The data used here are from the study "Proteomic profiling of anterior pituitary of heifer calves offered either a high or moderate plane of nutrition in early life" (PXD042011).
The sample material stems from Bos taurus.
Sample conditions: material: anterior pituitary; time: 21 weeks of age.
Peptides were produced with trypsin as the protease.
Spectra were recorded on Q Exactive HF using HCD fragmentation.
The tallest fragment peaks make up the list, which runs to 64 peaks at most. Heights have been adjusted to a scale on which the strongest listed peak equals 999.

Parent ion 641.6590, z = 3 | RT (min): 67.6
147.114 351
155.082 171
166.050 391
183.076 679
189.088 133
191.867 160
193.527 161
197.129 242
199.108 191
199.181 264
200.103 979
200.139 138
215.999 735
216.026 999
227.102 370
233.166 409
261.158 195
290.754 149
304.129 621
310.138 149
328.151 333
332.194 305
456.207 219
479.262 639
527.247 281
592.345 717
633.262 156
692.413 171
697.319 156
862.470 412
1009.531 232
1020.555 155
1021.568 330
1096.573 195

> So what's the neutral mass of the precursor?
It comes to 1921.955 Da, via (m/z − 1.00728) × 3.

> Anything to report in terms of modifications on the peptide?
No, there is none to report.

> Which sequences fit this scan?
1) AQPETQATSFGNVLFNAK | 99%

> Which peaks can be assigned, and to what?
147.11 y1
183.08 b2-NH3
189.09 internal TS
199.11 internal PE-CO
200.10 b2
200.14 y2-H2O
227.10 internal PE
233.17 internal LF-CO
261.16 internal LF
310.14 internal PET-H2O
328.15 internal PET
332.19 y3
456.21 internal QPET
479.26 y4
527.25 b5
592.35 y5
1096.57 y10

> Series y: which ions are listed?
y1, y3, y4, y5 and y10.

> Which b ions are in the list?
b2 and b5.

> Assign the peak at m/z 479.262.
m/z 479.262 is assigned as y4, that is, the last 4 residues (FNAK), charge 1+.

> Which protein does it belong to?
FRAS1-related extracellular matrix protein 2 (FREM2, F1MFH3), residues 2956 to 2973.